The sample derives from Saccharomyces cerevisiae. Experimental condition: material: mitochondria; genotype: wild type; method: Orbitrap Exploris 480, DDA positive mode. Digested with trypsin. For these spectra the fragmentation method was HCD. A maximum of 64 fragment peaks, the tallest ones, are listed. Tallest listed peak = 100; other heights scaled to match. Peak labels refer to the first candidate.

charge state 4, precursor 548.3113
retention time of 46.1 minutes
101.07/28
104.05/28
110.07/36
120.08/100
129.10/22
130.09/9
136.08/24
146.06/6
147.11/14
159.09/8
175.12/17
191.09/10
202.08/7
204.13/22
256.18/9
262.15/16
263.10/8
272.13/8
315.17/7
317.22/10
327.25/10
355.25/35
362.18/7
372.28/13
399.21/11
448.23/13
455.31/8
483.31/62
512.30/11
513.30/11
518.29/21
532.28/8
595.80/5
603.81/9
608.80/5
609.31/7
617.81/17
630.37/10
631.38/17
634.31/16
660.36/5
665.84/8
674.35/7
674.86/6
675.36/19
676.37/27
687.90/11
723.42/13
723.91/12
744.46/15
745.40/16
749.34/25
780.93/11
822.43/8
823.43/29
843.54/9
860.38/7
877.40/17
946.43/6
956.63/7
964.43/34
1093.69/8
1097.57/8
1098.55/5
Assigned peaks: 147.11 = y1 +K, 204.13 = y2 +G, 317.22 = y3 +L, 518.29 = y5 +SN, 631.38 = y6 +L, 744.46 = y7 +L, 843.54 = y8 +V, 956.63 = y9 +L, 1093.69 = y10 +H, 687.90 = y13^2 +GSH, 723.42 = y14^2 +A, 780.93 = y15^2 +D, 256.18 = b2 +RV, 355.25 = b3 +V, 483.31 = b4 +Q, 630.37 = b5 +F, 745.40 = b6 +D, 617.81 = b11^2, 674.35 = b12^2 +L, 129.10 = y1-H2O, 130.09 = y1-NH3, 608.80 = b11-H2O^2, 609.31 = b11-NH3^2, 665.84 = b12-NH3^2, 327.25 = a3, 455.31 = a4, 202.08 = SN internal, 263.10 = FD internal, 315.17 = LSN internal, 101.07 = imm(Q), 110.07 = imm(H), 120.08 = imm(F)
Sequence: RVVQFDAGSHHLVLLSNLGK (almost certain, 99%)
Modifications: none
Molecular formula: C98H160N30O27
Calculated mass: 2189.2069 Da
Intensity explained: 57%
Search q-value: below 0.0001
From protein: Protein FMP25, mitochondrial (FMP25, Q08023)
Position in protein: 296-315
Measured neutral mass: 2189.216 Da
Residues whose order the peaks leave open: R1-V2, G8-H10, S16-N17
Likely co-fragmented peptide: MSQDWWSR [z=2] - 175.12 = y1, 262.15 = y2, 448.23 = y3, 634.31 = y4, 749.34 = y5, 877.40 = y6, 964.43 = y7